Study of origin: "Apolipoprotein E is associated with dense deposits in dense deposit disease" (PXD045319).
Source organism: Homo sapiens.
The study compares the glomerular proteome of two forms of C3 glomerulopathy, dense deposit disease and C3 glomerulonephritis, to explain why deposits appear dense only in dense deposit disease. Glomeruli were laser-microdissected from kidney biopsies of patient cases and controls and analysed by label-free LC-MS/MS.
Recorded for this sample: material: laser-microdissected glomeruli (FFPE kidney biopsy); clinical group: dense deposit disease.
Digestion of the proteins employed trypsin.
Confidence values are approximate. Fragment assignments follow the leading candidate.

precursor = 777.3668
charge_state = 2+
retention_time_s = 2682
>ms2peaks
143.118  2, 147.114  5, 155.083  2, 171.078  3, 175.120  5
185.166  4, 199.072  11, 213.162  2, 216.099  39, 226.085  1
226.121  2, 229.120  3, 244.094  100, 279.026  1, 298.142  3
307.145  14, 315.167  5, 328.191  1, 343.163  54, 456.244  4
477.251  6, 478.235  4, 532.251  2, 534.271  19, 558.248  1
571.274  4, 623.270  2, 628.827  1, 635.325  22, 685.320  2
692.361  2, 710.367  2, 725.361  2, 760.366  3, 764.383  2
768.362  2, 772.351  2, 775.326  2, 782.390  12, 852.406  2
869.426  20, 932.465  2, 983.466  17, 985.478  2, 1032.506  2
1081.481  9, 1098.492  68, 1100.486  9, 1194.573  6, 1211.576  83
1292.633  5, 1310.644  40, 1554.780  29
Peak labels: 147.114 -> y1; 307.145 -> y2; 477.251 -> y4; 534.271 -> y5; 635.325 -> y6; 782.390 -> y7; 869.426 -> y8; 983.466 -> y9; 1098.492 -> y10; 1211.576 -> y11; 1310.644 -> y12; 244.094 -> b2; 343.163 -> b3; 456.244 -> b4; 571.274 -> b5; 685.320 -> b6; 772.351 -> b7; 764.383 -> y7-H2O; 1292.633 -> y12-H2O; 226.085 -> b2-H2O; 216.099 -> a2; 315.167 -> a3; 768.362 -> prec-H2O(2+); 185.166 -> VL-CO internal; 213.162 -> VL internal; 229.120 -> EV internal; 328.191 -> VLD internal
Candidate: (cam)-GEVLDNSFTGGIC(cam)K
Match confidence: moderate, 70%
Other candidates: -